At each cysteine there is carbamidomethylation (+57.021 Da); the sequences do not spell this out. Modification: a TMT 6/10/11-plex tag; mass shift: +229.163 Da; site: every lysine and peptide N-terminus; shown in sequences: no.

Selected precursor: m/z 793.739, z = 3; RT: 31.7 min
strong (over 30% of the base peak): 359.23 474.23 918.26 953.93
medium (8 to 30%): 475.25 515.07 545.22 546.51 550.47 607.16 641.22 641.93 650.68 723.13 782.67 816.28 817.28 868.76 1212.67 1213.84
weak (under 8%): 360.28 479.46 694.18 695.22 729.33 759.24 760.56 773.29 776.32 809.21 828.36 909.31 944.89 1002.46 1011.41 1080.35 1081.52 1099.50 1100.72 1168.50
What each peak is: y3 +PSR = 359.23; y4 +D = 474.23; y5 +A = 545.22; y7 +DV = 759.24; y8 +G = 816.28; y10 +YT = 1080.35; y15++ = 776.32; b7 = 729.33; b8 +V = 828.36; b10++ +EA = 515.07; b11 +A = 1099.50; b11++ = 550.47; b12 +I = 1212.67; b12++ = 607.16; b13++ +S = 650.68; b15++ +YT = 782.67; b17++ +GD = 868.76; b18++ +V = 918.26; b19++ +A = 953.93; b11-H2O = 1081.52; b14-H2O++ = 723.13; y12++ or b13-H2O++ = 641.22; y3 M+1 = 360.28; y4 M+1 = 475.25; y8 M+1 = 817.28
Interpretation: AGSAGGVVEAAISYTGDVADPSR (almost certain)
Modifications: only the fixed ones; Molecular formula: C98[13C]4H164N27[15N]O37; Matched intensity: 84%; Species: Homo sapiens; Peptide ends: one end was not made by the enzyme; Stretches of unproven order: A1-V7, E9-A10, Y14-T15, P21-R23

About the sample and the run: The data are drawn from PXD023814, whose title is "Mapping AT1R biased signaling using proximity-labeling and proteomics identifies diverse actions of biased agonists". The sample material stems from Homo sapiens. Sample details: material: cells (streptavidin-enriched proximity-labeled proteins); genotype: doxycycline-inducible AT1R-APEX overexpression; extract: biotin-streptavidin enrichment; method: TMT multiplexed labeling, Orbitrap. Proteolysis was carried out with trypsin. The spectra were recorded with CID fragmentation. Low-resolution MS/MS; allow 0.5 m/z on fragment masses.